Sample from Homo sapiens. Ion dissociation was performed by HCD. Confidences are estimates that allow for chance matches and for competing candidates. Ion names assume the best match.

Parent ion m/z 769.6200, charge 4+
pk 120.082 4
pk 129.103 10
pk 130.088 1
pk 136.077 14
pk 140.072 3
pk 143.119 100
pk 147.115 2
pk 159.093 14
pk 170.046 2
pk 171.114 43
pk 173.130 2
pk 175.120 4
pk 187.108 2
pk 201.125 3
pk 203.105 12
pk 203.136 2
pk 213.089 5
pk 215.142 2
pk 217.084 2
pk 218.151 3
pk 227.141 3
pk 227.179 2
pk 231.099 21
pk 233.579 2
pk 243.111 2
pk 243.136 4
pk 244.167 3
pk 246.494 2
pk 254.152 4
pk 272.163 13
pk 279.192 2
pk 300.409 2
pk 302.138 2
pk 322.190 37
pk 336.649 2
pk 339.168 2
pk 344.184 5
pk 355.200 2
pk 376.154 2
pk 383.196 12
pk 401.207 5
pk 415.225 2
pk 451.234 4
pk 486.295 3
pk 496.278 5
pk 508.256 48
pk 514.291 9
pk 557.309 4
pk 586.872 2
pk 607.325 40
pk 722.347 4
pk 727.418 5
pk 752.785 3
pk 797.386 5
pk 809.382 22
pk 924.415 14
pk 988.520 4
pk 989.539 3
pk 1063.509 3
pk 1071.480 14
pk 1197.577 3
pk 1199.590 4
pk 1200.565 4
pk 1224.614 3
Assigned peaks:
  175.120 y1 +R
  322.190 y2 +F
  451.234 y3 +E
  508.256 y4 +G
  607.325 y5 +V
  722.347 y6 +D
  809.382 y7 +S
  924.415 y8 +D
  1071.480 y9 +F
  302.138 internal SDV
  120.082 imm F
  136.077 imm Y
Top hit: RFLDRYFHNQEENVRFDSDVGEFR
Confidence in the match: 0.90
Modified residues: none
Calculated monoisotopic mass: 3074.4383 Da
Explained intensity: 37%
Neutral mass: 3074.451 Da